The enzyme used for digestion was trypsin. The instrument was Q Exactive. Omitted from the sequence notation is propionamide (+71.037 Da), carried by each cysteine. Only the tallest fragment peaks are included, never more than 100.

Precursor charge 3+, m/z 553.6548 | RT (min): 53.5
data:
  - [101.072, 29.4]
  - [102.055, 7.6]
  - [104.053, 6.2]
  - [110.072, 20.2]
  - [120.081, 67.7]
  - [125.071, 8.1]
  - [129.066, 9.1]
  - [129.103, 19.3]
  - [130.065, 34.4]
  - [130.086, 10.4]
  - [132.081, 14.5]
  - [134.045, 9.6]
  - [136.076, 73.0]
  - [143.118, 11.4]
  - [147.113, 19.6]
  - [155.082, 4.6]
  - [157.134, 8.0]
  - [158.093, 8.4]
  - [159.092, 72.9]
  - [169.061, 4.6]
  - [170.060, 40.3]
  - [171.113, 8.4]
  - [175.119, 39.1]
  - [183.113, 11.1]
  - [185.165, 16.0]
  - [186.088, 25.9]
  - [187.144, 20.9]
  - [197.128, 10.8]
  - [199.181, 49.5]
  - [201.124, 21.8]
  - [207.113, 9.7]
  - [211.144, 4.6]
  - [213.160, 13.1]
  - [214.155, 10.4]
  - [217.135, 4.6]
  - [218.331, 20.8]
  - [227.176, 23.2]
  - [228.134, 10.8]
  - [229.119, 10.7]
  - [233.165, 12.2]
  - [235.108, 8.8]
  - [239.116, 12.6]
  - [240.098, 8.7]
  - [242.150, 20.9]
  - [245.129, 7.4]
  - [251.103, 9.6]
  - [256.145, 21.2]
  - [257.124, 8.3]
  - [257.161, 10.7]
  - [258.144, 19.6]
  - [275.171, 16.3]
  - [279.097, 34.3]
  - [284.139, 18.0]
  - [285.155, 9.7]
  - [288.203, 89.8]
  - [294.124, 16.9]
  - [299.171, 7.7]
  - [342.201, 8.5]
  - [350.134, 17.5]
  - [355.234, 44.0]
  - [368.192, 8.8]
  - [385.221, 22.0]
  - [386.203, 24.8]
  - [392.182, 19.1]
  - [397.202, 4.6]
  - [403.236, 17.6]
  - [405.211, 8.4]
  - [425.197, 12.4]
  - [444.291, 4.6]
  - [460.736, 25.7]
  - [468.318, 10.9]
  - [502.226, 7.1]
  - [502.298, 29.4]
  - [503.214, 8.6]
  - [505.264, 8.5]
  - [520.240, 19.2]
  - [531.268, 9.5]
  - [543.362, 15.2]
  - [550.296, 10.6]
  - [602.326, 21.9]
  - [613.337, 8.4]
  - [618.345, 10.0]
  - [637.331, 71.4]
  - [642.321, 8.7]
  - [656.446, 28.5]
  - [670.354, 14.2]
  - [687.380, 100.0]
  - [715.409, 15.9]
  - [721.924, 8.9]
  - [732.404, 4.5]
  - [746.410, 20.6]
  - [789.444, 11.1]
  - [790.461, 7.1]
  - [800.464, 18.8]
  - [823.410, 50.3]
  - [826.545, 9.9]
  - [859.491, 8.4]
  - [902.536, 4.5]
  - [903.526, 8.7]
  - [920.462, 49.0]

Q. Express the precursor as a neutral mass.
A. Subtract 1.00728 from the m/z and multiply the result by 3: 1657.943 Da.

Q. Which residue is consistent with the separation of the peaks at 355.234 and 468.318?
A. Peak-to-peak difference 113.084; matches leucine or isoleucine (L/I), residue mass 113.084.

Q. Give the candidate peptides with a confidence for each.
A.
  LIQLYDLLGQVQQK | confident, 99%

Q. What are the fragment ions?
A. [(101.072, "immonium Q"), (129.103, "y1-H2O"), (130.086, "y1-NH3"), (136.076, "immonium Y"), (147.113, "y1"), (199.181, "a2"), (227.176, "b2"), (257.161, "y2-H2O"), (258.144, "y2-NH3"), (275.171, "y2"), (285.155, "GQV internal"), (299.171, "LGQ internal"), (342.201, "DLL internal"), (355.234, "b3"), (385.221, "y3-H2O"), (386.203, "y3-NH3"), (392.182, "LYD internal"), (405.211, "QLY internal"), (468.318, "b4"), (502.298, "y4"), (505.264, "LYDL internal"), (520.240, "QLYD internal"), (613.337, "y5-NH3"), (670.354, "y6-NH3"), (687.380, "y6"), (746.410, "b6"), (800.464, "y7"), (859.491, "b7")]
Probable co-eluting peptide: WPWSFDLR, charge 2, m/z 553.78; its peaks: y1 175.119, b2 284.139, y2 288.203, y4 550.296, y5 637.331, y6 823.410, y7 920.462